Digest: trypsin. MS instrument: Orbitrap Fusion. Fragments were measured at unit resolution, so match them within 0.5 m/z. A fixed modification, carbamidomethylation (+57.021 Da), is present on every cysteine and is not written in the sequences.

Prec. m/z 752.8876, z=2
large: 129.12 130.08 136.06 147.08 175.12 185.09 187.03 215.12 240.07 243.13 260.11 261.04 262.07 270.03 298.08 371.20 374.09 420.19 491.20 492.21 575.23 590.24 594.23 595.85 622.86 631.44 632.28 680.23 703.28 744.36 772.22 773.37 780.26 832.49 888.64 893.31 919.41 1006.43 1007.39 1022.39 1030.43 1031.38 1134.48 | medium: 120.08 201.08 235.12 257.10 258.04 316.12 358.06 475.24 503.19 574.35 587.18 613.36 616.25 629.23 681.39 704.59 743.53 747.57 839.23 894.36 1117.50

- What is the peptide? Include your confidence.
  #1 IEQQSSELVACLK [0.99]

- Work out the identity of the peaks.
  129.12 is y1-H2O+ | 147.08 is y1+ | 215.12 is a2+ | 243.13 is b2+ | 260.11 is y2+ | 371.20 is b3+ | 420.19 is y3+ | 491.20 is y4+ | 492.21 is y4+ 13C | 590.24 is y5+ | 632.28 is y11++ | 703.28 is y6+ | 832.49 is y7+ | 919.41 is y8+ | 1006.43 is y9+ | 1007.39 is y9+ 13C | 1117.50 is y10-NH3+ | 1134.48 is y10+

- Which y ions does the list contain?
  y1, y2, y3, y4, y5, y6, y7, y8, y9, y10 and y11.

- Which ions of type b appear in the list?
  b2 and b3.